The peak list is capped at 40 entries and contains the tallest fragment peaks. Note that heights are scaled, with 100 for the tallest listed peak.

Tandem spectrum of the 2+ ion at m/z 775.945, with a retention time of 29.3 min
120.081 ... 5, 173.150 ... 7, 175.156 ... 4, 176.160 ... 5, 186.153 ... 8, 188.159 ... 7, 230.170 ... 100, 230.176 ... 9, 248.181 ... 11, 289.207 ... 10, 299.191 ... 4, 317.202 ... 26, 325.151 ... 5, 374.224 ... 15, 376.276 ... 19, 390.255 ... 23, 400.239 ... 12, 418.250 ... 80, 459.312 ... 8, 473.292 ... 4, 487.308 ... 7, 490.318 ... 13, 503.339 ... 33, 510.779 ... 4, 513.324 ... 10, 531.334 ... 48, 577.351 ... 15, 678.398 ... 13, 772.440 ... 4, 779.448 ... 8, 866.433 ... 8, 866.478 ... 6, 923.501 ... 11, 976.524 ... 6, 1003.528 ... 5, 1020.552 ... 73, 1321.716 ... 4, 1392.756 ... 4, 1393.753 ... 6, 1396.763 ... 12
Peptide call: [TMT6plex]-STLPGSTTSNK[TMT6plex]
Match confidence: high
PTMs: a TMT 6/10/11-plex tag on the N-terminus and a TMT 6/10/11-plex tag on K11 | Chemical formula: C60[13C]8H117N15[15N]2O23 | Theoretical neutral mass: 1549.8717 Da | Explained intensity: 80% | Bond coverage: 10 of 10 | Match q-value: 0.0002 | Taxon: Homo sapiens | Precursor neutral mass: 1549.875 Da | Residues whose order the peaks leave open: none
Peak assignments: 230.17 cleaved tag, 289.21 a(1), 317.20 b(1), 376.28 y(1), 390.26 a(2), 400.24 b(2)-H2O, 418.25 b(2), 473.29 y(2)-NH3, 490.32 y(2), 503.34 a(3), 510.78 y(8)++, 513.32 b(3)-H2O, 531.33 b(3), 577.35 y(3), 678.40 y(4), 772.44 b(6), 779.45 y(5), 866.48 y(6), 923.50 y(7), 1003.53 y(8)-NH3, 1020.55 y(8)

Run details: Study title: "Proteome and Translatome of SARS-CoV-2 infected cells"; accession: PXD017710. The analysed material came from Homo sapiens. Sample details: run type: fraction series; material: cells; fraction: 5. The peptides come from proteins digested with trypsin. Measured on Q Exactive HF (HCD).